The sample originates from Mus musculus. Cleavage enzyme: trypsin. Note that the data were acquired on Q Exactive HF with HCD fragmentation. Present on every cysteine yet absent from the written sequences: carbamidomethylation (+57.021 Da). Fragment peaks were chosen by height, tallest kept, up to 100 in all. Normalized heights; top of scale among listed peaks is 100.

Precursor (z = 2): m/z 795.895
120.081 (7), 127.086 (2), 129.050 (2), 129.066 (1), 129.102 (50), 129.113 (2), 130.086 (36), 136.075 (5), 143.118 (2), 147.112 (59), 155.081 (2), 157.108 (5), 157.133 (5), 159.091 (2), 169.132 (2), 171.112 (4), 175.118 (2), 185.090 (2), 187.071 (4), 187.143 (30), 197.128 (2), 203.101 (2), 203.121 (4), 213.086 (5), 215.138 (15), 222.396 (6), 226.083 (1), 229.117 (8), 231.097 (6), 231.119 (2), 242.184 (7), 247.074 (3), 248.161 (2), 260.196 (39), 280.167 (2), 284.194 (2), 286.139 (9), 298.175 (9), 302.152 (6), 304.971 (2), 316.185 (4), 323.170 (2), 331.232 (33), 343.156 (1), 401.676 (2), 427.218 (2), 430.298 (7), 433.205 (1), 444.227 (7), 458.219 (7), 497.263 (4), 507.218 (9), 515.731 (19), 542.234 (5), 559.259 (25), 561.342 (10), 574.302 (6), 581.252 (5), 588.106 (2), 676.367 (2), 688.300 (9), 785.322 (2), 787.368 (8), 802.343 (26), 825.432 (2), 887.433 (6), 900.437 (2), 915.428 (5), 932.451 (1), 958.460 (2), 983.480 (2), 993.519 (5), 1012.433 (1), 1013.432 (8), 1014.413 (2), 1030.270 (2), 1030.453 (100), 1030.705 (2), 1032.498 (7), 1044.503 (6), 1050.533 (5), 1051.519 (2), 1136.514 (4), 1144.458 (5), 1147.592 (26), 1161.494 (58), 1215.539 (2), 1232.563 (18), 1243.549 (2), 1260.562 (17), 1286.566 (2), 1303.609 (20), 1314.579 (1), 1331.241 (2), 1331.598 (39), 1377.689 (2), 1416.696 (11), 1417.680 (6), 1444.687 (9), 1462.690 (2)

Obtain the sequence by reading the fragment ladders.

The neutral mass calculated from the precursor m/z 795.895 and charge 2+ is 1589.775 Da.

Start at 19.018 (water plus a proton) and follow the y series from the C-terminus:
y1 147.112: +128.094 = K
y2 260.196: +113.084 = L/I
y3 331.232: +71.036 = A
y4 430.298: +99.066 = V
y5 561.342: +131.044 = M
y6 676.367: +115.025 = D
Subtract the last y ion from the whole peptide (MH+): 914.42 = an unresolved gap

b ladder, starting at 1.007 for a proton, read from the N-terminus:
b? 559.259: +558.252 = an unresolved gap
b? 688.300: +129.041 = E
b? 802.343: +114.043 = N
b? 915.428: +113.085 = L/I
b? 1030.453: +115.025 = D
b? 1161.494: +131.041 = M
b? 1260.562: +99.068 = V
b? 1331.598: +71.036 = A
b? 1444.687: +113.089 = L/I
Delta (MH+ - H2O - last b): 128.09 = K

What the steps support is <gap 558.252>ENLDMVALK; they leave the rest open. Each L may be isoleucine.

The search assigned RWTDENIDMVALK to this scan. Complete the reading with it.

The gap of 558.252 is RWTD, calculated 558.255.
Whole peptide: calculated 1589.787 Da, measured 1589.775.

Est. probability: 99%
Fragment ions: 129.102 (y1-H2O); 129.113 (a1); 130.086 (y1-NH3); 143.118 (internal VA-CO); 147.112 (y1); 159.091 (immonium W); 171.112 (internal VA); 229.117 (internal ID); 242.184 (y2-H2O); 247.074 (internal DM); 260.196 (y2); 284.194 (internal VAL); 302.152 (internal MVA); 331.232 (y3); 401.676 (b6 2+); 430.298 (y4); 458.219 (b7 2+); 507.218 (b8-NH3 2+); 515.731 (b8 2+); 542.234 (b4-NH3); 559.259 (b4); 561.342 (y5); 581.252 (b9 2+); 676.367 (y6); 688.300 (b5); 785.322 (b6-NH3); 802.343 (b6); 887.433 (a7); 915.428 (b7); 1013.432 (b8-NH3); 1030.453 (b8); 1144.458 (b9-NH3); 1161.494 (b9); 1232.563 (a10); 1260.562 (b10); 1303.609 (a11); 1314.579 (b11-NH3); 1331.598 (b11); 1416.696 (a12); 1444.687 (b12)
Apparently also in the isolation window: TITEPGPASFTEITK, charge 2, m/z 796.41; its peaks: 215.138 (b2); 248.161 (y2); 316.185 (b3); 825.432 (y7); 993.519 (y9); 1147.592 (y11); 1377.689 (y13)